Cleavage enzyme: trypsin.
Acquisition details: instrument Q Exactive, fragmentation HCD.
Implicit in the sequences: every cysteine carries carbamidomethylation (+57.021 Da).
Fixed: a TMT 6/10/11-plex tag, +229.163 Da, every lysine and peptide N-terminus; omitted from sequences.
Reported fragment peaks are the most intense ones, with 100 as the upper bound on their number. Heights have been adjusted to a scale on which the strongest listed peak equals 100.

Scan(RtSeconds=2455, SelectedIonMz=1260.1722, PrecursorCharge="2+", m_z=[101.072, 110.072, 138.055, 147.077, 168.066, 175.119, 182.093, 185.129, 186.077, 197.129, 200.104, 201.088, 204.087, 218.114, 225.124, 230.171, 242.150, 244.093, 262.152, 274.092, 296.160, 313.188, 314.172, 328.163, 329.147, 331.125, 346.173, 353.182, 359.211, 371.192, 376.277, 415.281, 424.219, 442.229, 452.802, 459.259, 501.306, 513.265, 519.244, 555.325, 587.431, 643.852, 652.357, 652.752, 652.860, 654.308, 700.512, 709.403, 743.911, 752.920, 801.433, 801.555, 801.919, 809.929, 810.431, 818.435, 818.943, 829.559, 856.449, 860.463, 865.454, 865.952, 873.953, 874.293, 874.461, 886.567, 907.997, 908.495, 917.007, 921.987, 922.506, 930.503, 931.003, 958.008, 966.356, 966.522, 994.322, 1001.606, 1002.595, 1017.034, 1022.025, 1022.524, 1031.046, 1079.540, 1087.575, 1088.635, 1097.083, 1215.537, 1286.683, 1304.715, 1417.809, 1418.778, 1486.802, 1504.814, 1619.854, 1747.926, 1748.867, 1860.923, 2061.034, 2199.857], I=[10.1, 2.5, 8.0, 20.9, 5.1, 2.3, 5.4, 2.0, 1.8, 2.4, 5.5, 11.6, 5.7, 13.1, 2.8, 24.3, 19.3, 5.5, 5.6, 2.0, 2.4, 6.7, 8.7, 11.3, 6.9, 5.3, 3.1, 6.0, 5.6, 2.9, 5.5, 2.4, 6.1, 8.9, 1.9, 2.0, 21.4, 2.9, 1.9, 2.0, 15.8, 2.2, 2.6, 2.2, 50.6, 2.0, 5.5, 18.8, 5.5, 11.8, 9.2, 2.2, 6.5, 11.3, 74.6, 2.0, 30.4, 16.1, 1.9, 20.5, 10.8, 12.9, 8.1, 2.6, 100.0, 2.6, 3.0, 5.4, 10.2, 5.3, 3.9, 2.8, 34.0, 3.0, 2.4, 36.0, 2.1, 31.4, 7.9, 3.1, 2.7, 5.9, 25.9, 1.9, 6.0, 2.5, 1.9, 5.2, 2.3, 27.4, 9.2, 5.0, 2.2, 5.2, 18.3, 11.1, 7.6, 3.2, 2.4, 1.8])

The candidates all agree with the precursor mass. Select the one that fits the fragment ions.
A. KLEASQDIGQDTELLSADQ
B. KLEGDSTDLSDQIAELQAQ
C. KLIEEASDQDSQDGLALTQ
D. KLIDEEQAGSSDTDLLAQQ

B
Ion types: b and y; matched: 4 for A, 23 for B, 3 for C and 7 for D.

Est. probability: 0.99
Peak annotations: b12++ (874.461); b11++ (810.431); b14++ (966.522); b13++ (931.003); b5+ (1001.606); b8+ (1304.715); b15++ (1031.046); tag ion (230.171); y1+ (147.077); QI internal (242.150); b9++ (709.403); b11+ (1619.854); b3+ (829.559); b1+ (587.431); y2+ (218.114); b12-NH3++ (865.952); b10++ (752.920); y2-NH3+ (201.088); y3-H2O+ (328.163); b12+ (1747.926); b12-H2O++ (865.454); imm(Q) (101.072); b11-H2O++ (801.433); b9+ (1417.809); y4-NH3+ (442.229); IAE internal (314.172); y3-NH3+ (329.147); QIA internal (313.188); b11-NH3++ (801.919); b16++ (1087.575); ELQ-H2O internal (353.182); b15-NH3++ (1022.524); b2+ (700.512); b10-H2O++ (743.911); DQ internal (244.093); y2-H2O+ (200.104); SDQ internal (331.125); b13-H2O++ (921.987); b10+ (1504.814); y3+ (346.173); b14-NH3++ (958.008); ELQ internal (371.192); b15-H2O++ (1022.025); b4+ (886.567); b6+ (1088.635); IAE-H2O internal (296.160); a3+ (801.555); b10-H2O+ (1486.802); IA internal (185.129); y4+ (459.259)